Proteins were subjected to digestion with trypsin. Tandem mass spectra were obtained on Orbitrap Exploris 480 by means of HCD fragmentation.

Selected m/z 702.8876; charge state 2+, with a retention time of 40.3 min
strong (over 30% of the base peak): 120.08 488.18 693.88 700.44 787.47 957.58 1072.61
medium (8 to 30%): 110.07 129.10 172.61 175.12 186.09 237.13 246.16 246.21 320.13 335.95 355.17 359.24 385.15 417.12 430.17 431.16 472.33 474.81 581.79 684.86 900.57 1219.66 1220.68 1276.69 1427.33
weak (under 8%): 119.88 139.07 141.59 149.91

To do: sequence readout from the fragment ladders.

The neutral mass is 1403.761 Da for the 2+ precursor at m/z 702.8876.

y series, read from the C-terminus, beginning at water plus a proton (19.018):
y1 175.12: +156.10 = R
y2 246.16: +71.04 = A
y3 359.24: +113.08 = L/I
y4 472.33: +113.09 = L/I
y6 700.44: +228.11 = a gap (could be D + L/I, or E + V, or M + P, in either order)
y7 787.47: +87.03 = S
y8 900.57: +113.10 = L/I
y9 957.58: +57.01 = G
y10 1072.61: +115.03 = D
y11 1219.66: +147.05 = F
y12 1276.69: +57.03 = G
The whole peptide (MH+) lies 128.08 above the last y ion, matching Q

Reading, N- to C-terminus: QGFDGLS[228.11 Da]LLAR (unresolved stretches are given as masses). Any L could be I.

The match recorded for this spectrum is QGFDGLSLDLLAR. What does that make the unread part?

228.11 Da is LD, whose residues add up to 228.111.
Calculated mass 1403.741 Da; observed 1403.761 Da.

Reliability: 90%
Annotation: {"175.12": "y1+", "246.16": "y2+", "359.24": "y3+", "472.33": "y4+", "700.44": "y6+", "787.47": "y7+", "900.57": "y8+", "957.58": "y9+", "1072.61": "y10+", "1219.66": "y11+", "1276.69": "y12+", "186.09": "b2+", "430.17": "b4-H2O+", "431.16": "b4-NH3+", "488.18": "b5-NH3+", "693.88": "parent-H2O++", "320.13": "int GFD", "120.08": "F immonium"}